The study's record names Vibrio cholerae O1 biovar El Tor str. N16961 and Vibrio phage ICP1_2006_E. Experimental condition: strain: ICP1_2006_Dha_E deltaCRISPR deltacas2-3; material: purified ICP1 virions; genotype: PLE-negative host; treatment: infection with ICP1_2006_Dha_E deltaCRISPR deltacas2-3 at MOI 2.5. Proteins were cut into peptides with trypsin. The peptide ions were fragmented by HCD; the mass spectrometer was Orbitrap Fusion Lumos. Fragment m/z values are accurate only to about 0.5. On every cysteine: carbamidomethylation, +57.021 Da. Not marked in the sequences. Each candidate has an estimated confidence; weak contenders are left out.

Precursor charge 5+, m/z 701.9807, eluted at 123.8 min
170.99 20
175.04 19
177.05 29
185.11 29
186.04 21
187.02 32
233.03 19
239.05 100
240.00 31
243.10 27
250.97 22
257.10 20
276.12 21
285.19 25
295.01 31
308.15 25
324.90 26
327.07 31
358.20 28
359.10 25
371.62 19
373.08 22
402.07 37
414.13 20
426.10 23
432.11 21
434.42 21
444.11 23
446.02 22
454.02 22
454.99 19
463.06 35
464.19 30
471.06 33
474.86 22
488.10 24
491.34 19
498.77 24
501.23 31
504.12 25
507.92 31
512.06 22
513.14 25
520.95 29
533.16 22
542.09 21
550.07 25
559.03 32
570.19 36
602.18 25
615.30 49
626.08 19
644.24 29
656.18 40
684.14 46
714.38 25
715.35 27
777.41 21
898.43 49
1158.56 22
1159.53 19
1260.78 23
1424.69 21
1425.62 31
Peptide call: ADVANVVGFIDDQQFGEFKPAVGTTALVNVVKR selected as M+1 55%; or ADVANVVGFIDDQQ[Deamidated]FGEFKPAVGTTALVNVVKR 5%; or ADVANVVGFIDDQ[Deamidated]QFGEFKPAVGTTALVNVVKR 5%; or something else 35%
Fragment annotation (best match): {"175.04": "y1", "402.07": "y3", "501.23": "y4", "615.30": "y5", "308.15": "y5^2", "714.38": "y6", "414.13": "y7^2", "898.43": "y8", "1424.69": "y14", "187.02": "b2", "471.06": "b5", "570.19": "b6", "285.19": "y2-H2O", "454.02": "b5-NH3"}